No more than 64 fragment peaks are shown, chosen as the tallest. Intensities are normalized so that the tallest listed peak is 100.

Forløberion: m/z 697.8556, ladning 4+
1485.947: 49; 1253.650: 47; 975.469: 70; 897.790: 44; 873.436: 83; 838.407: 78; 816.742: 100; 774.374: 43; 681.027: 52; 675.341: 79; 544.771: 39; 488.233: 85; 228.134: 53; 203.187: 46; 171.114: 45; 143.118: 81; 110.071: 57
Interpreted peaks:
675.341,y6
838.407,y7 +Y
975.469,y8 +H
488.233,y8²⁺
544.771,y9²⁺ +I
681.027,y18³⁺
816.742,y21³⁺ +EYD
873.436,y23³⁺ +GI
171.114,b2 +VA
228.134,b3 +G
143.118,a2
110.071,immonium H
What it could be:
1. VAGIEYDPNRSSNIALIHYADGEKR: 0.90
Molecular formula: C121H190N36O40
Matched intensity: 78%
Backbone bonds with an ion: 8 of 24
Protein's organism: Eubacterium maltosivorans
Observed mass: 2787.393 Da

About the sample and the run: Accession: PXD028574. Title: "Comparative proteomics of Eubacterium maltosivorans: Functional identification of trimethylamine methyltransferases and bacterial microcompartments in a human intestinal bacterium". Sample species: Eubacterium maltosivorans. Recorded for this sample: material: cells; medium: basal medium with 2.5 g/L peptone and 2.5 g/L yeast extract; time: late exponential phase. Proteolysis: trypsin. Mass spectrometer: Orbitrap Exploris 480. Fragmentation method: HCD.